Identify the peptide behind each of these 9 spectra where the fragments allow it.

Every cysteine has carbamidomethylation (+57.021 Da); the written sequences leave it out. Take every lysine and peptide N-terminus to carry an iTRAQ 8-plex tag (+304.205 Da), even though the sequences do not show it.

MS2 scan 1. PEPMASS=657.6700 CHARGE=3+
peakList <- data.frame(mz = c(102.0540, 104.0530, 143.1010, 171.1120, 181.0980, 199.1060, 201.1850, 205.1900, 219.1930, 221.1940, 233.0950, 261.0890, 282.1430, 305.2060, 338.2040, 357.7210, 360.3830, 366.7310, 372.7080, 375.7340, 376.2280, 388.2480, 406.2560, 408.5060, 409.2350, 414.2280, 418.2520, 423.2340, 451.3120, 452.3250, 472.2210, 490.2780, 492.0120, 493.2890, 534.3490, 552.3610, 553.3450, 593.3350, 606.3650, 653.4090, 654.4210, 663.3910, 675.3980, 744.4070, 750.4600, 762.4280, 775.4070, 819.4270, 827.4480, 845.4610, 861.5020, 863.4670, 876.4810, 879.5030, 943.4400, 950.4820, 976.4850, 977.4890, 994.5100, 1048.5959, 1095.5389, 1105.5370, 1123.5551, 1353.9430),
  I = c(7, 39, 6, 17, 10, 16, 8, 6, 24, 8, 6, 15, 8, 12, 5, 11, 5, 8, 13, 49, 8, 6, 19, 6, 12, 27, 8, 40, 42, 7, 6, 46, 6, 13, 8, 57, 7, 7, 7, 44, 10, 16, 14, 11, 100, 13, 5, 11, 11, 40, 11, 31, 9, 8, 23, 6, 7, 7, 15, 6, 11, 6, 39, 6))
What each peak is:
451.3120: y1
552.3610: y2
653.4090: y3
750.4600: y4
375.7340: y4²⁺
879.5030: y5
406.2560: b1
493.2890: b2
606.3650: b3
534.3490: y2-H2O
366.7310: y4-H2O²⁺
675.3980: b4-H3PO4
762.4280: b5-H3PO4
863.4670: b6-H3PO4
943.4400: b6-H2O
994.5100: b7-H3PO4
1123.5551: b8-H3PO4
171.1120: internal-PT-CO
199.1060: internal-PT
233.0950: internal-TM
261.0890: internal-ME
102.0540: imm E
104.0530: imm M
Candidates, best first:
* TSLS[Phospho]STMEPTTK (confidence 95%)
Modified residues: phosphorylation on S4; Chemical formula: C66[13C]14H140N19[15N]2O31PS; Share of listed intensity explained: 55%

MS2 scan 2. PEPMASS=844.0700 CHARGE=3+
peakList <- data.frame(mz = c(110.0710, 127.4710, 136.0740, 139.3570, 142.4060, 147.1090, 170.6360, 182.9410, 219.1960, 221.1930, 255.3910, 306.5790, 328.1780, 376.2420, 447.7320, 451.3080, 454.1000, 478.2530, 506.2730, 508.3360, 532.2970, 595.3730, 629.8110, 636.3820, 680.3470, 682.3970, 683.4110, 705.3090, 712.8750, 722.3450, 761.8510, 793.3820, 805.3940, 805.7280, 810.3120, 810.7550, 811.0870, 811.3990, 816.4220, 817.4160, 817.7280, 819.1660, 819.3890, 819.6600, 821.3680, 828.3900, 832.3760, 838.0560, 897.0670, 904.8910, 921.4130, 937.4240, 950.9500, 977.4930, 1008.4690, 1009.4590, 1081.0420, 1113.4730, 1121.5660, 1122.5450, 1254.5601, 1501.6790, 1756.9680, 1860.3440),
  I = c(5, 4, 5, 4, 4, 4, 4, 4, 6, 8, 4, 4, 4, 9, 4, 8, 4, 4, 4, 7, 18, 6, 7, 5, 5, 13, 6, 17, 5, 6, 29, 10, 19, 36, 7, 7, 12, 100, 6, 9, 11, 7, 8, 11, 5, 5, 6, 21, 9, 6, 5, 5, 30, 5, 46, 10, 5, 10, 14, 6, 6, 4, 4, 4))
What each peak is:
506.2730: y4
722.3450: y6
793.3820: y7
1008.4690: y9
1121.5660: y10
629.8110: y11²⁺
680.3470: y12²⁺
950.9500: y17²⁺
705.3090: b10²⁺
761.8510: b11²⁺
532.2970: b3-H3PO4
1254.5601: b9-H2O
712.8750: b11-H3PO4²⁺
1081.0420: b18-H3PO4²⁺
811.3990: p-H3PO4³⁺
838.0560: p-H2O³⁺
110.0710: imm H
Candidates, best first:
* ASS[Phospho]PESEVTHISQASEFSPR (confidence 80%)
* AS[Phospho]SPESEVTHISQASEFSPR (confidence 10%)

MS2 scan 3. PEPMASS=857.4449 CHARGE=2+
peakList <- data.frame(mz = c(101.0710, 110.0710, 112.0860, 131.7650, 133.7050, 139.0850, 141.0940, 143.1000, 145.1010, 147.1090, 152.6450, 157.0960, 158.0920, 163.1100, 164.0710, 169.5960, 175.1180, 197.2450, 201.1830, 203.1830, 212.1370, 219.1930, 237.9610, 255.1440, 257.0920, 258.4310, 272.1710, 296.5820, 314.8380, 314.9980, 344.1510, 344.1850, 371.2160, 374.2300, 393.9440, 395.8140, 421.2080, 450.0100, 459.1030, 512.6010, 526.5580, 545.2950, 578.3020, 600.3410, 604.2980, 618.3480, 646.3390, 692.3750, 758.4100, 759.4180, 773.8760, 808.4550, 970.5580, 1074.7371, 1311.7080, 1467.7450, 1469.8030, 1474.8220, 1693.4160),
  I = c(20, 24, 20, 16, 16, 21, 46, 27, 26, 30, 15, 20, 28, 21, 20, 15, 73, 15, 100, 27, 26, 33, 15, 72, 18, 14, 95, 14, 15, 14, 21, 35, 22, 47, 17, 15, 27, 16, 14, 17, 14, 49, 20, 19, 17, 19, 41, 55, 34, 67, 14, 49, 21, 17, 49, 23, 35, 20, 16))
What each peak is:
175.1180: y1
272.1710: y2
600.3410: y5
758.4100: y7
970.5580: y9
158.0920: y1-NH3
255.1440: y2-NH3
545.2950: b3-H3PO4
646.3390: b4-H3PO4
759.4180: b5-H3PO4
808.4550: p-H3PO4²⁺
101.0710: imm Q
112.0860: imm R-NH3
Candidates, best first:
* S[Phospho]GNTLVSAQLSPR (confidence 99%)
Modified residues: phosphorylation on S1; Chemical formula: C62[13C]7H121N21[15N]O26P; Share of listed intensity explained: 34%

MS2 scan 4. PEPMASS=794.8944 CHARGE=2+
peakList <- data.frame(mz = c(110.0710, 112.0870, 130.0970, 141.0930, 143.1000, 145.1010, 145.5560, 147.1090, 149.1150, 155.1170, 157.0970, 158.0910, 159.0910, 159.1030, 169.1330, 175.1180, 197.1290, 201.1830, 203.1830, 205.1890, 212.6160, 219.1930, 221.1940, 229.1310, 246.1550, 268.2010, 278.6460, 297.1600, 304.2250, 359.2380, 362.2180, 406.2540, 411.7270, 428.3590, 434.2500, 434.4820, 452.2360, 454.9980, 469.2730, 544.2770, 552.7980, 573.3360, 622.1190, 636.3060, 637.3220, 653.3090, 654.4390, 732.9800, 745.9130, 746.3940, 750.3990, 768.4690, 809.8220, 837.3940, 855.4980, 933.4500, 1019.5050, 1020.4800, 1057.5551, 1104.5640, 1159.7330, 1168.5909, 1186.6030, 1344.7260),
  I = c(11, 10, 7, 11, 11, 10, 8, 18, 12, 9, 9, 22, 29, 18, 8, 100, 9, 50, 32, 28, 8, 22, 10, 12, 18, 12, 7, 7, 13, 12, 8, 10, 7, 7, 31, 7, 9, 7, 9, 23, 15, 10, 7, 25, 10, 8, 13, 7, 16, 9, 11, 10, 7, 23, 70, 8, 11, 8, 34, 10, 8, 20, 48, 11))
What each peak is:
175.1180: y1
246.1550: y2
359.2380: y3
434.2500: b1
636.3060: b3
837.3940: b5
158.0910: y1-NH3
229.1310: y2-NH3
654.4390: y6-H3PO4
768.4690: y7-H3PO4
855.4980: y8-H3PO4
1057.5551: y10-H3PO4
933.4500: b6-NH3
1019.5050: b7-H3PO4
406.2540: a1
745.9130: p-H3PO4²⁺
112.0870: imm R-NH3
Candidates, best first:
* ESDSNLS[Phospho]ILAR (confidence 98%)
Modified residues: phosphorylation on S7; Chemical formula: C56[13C]7H110N18[15N]O26P; Share of listed intensity explained: 41%

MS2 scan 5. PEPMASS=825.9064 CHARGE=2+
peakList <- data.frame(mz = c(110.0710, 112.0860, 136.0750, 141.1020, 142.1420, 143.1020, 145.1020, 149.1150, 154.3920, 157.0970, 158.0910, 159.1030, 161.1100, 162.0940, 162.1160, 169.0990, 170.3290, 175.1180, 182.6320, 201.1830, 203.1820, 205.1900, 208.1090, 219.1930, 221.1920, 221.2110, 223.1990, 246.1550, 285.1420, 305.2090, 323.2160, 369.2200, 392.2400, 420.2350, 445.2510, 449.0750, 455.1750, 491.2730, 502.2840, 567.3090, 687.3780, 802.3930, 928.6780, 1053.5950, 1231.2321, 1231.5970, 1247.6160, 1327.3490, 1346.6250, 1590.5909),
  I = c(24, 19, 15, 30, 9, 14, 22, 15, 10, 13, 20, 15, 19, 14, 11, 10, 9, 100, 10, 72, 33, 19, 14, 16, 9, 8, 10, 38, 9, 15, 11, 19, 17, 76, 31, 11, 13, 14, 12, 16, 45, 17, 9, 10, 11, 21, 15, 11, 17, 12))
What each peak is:
175.1180: y1
246.1550: y2
445.2510: y4
687.3780: y6
802.3930: y7
1231.5970: y11
420.2350: b1
491.2730: b2
158.0910: y1-NH3
392.2400: a1
112.0860: imm R-NH3
305.2090: cleaved tag
Candidates, best first:
* DATQEDLEQAAR (confidence 75%)
* something else (confidence 25%)

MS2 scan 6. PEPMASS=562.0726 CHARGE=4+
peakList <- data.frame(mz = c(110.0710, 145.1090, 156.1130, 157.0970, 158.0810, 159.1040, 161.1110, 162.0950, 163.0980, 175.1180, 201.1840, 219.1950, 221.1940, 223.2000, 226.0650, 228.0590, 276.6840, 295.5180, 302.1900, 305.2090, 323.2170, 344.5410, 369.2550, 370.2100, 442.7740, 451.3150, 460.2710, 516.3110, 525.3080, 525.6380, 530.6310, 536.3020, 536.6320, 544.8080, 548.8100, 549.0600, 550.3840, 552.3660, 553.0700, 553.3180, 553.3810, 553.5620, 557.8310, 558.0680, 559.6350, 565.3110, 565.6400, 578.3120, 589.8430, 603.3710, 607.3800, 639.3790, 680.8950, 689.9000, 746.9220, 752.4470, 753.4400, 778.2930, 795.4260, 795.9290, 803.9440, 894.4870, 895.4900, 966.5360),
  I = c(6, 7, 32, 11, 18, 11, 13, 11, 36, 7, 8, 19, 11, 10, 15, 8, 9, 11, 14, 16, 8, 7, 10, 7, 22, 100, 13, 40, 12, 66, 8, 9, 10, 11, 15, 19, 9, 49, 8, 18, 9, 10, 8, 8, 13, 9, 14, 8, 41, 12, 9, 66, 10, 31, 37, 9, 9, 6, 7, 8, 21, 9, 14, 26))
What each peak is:
451.3150: y1
552.3660: y2
276.6840: y2²⁺
753.4400: y4
369.2550: b1²⁺
442.7740: b2²⁺
516.3110: b3²⁺
589.8430: b4²⁺
639.3790: b5²⁺
689.9000: b6²⁺
746.9220: b7²⁺
803.9440: b8²⁺
680.8950: b6-H2O²⁺
795.4260: b8-NH3²⁺
305.2090: cleaved tag
795.9290: b8-NH3²⁺ iso1
Candidates, best first:
* KM[Oxidation]FFVTNNSTK (confidence 99%)
Modified residues: oxidation on M2; Chemical formula: C80[13C]21H165N24[15N]3O27S; Share of listed intensity explained: 43%

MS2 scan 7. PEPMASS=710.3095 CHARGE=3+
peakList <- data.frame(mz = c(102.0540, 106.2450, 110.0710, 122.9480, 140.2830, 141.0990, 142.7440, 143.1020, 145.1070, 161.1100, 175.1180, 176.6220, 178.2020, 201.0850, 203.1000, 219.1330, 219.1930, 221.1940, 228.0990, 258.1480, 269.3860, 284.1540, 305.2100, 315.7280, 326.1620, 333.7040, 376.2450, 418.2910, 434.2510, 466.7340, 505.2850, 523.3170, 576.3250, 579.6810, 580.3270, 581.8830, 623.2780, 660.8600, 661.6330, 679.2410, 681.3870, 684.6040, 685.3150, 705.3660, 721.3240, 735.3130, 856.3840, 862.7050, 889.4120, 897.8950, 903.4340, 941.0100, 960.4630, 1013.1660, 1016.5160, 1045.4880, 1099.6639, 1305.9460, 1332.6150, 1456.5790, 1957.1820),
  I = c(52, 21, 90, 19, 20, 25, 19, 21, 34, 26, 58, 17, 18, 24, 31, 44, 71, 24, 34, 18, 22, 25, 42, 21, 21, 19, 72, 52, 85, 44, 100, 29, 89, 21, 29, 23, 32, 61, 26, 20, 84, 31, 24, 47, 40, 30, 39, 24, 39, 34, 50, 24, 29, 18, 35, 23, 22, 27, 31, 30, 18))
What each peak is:
219.1330: y2
434.2510: b1
505.2850: b2
576.3250: b3
705.3660: b4
889.4120: b6-H3PO4
735.3130: b11-H3PO4²⁺
856.3840: b13-H3PO4²⁺
102.0540: imm E
110.0710: imm H
305.2100: cleaved tag
Candidates, best first:
* EAAEDS[Phospho]AEENHLETTV (confidence 98%)
Modified residues: phosphorylation on S6; Chemical formula: C77[13C]7H134N22[15N]O39P; Share of listed intensity explained: 30%

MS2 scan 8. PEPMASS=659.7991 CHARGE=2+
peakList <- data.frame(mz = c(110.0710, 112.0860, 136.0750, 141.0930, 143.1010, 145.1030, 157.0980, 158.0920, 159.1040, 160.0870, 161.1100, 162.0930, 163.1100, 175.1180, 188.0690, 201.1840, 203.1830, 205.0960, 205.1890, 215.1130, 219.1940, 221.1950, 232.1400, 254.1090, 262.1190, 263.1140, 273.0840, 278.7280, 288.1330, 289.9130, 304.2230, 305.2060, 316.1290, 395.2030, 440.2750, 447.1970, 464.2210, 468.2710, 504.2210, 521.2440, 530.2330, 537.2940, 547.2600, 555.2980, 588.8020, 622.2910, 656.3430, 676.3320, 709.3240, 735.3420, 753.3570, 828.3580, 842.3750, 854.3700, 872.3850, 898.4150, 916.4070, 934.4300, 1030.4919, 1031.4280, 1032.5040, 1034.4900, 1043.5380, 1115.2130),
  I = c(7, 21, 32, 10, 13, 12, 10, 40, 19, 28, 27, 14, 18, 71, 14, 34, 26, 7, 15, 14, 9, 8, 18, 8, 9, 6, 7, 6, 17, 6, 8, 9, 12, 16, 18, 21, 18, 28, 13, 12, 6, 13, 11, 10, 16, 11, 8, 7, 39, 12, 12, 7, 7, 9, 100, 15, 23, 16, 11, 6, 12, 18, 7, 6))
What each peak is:
175.1180: y1
232.1400: y2
395.2030: y3
468.2710: b1
555.2980: b2
656.3430: b3
158.0920: y1-NH3
215.1130: y2-NH3
464.2210: y4-H3PO4
273.0840: y4-NH3²⁺
753.3570: y7-H3PO4
537.2940: b2-H2O
440.2750: a1
112.0860: imm R-NH3
136.0750: imm Y
Candidates, best first:
* YSTTS[Phospho]YGR (confidence 70%)
* something else (confidence 30%)

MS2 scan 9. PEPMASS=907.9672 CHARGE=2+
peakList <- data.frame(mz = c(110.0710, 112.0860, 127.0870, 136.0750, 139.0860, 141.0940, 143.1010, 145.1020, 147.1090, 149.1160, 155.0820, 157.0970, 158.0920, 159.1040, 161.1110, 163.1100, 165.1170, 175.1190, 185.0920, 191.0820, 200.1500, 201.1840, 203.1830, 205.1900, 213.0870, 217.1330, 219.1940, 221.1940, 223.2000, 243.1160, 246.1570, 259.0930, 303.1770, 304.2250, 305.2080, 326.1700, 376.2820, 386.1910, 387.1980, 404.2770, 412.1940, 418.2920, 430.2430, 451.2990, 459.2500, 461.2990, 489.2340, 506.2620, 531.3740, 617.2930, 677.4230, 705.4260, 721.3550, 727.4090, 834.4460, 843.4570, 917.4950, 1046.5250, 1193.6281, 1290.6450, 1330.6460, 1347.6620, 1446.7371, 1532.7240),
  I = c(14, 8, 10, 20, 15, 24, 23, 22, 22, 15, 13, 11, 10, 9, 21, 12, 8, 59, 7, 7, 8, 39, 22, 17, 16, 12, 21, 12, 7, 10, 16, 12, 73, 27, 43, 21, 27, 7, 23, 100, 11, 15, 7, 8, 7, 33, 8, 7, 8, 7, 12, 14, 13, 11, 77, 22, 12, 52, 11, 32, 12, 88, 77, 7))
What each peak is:
175.1190: y1
246.1570: y2
404.2770: b1
461.2990: b2
705.4260: b4
917.4950: b6
1193.6281: b8
158.0920: y1-NH3
721.3550: y6-CH4SO
834.4460: y7-CH4SO
1046.5250: y9-CH4SO
1290.6450: y11-CH4SO
1347.6620: y12-CH4SO
376.2820: a1
677.4230: a4
326.1700: internal-PDL
489.2340: internal-PDLY
112.0860: imm R-NH3
136.0750: imm Y
305.2080: cleaved tag
Candidates, best first:
* VGPFPDLYQTM[Oxidation]AR (confidence 70%)
* something else (confidence 30%)

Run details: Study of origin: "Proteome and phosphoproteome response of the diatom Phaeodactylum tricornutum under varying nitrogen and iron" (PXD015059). The sample under study is from Phaeodactylum tricornutum. Peptides were produced with trypsin as the protease. Which instrument? LTQ Orbitrap Velos.